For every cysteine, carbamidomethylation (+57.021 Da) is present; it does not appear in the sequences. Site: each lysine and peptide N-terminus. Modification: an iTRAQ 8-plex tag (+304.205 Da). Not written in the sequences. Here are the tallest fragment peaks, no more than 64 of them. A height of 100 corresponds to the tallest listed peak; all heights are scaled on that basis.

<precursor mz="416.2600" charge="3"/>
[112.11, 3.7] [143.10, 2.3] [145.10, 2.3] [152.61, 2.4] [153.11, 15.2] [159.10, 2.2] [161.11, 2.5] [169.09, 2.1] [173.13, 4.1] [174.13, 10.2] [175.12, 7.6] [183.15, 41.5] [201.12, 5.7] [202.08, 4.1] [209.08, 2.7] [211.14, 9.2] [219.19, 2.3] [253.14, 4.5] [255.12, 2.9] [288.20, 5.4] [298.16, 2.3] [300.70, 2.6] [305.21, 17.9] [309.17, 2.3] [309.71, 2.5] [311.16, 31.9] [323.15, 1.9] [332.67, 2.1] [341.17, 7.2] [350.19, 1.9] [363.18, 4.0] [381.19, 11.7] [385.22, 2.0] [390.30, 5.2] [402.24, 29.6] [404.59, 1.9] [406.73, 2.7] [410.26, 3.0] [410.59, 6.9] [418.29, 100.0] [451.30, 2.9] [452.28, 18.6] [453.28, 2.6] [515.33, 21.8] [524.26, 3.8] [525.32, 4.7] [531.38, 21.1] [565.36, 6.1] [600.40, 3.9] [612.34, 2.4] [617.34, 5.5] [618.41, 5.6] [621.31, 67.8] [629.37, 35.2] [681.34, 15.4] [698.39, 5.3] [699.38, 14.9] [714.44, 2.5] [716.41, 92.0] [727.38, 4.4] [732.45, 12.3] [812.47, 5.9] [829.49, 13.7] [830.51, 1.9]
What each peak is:
mz,ion
175.12,y1
288.20,y2
402.24,y3
515.33,y4
629.37,y5
716.41,y6
829.49,y7
418.29,b1
531.38,b2
618.41,b3
732.45,b4
385.22,y3-NH3
612.34,y5-NH3
698.39,y6-H2O
699.38,y6-NH3
350.19,y6-NH3++
812.47,y7-NH3
406.73,y7-NH3++
600.40,b3-H2O
714.44,b4-H2O
390.30,a1
410.26,precursor-H2O+++
410.59,precursor-NH3+++
173.13,int. IS-CO
201.12,int. IS
202.08,int. SN
305.21,tag ion
Top hit: IISNINLR (confidence 90%)
Modified residues: only the fixed ones
Precursor error: -10.4 ppm
Matched intensity: 58%
Bonds covered: 7 of 7
Source protein: Ribosomal protein S10 (rps10, F1DGN3)
Position in protein: 111-118
Observed mass: 1245.758 Da

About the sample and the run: Biological source: Phaeodactylum tricornutum. Experimental condition: material: cells. Digestion: trypsin. Spectra were acquired on LTQ Orbitrap Velos.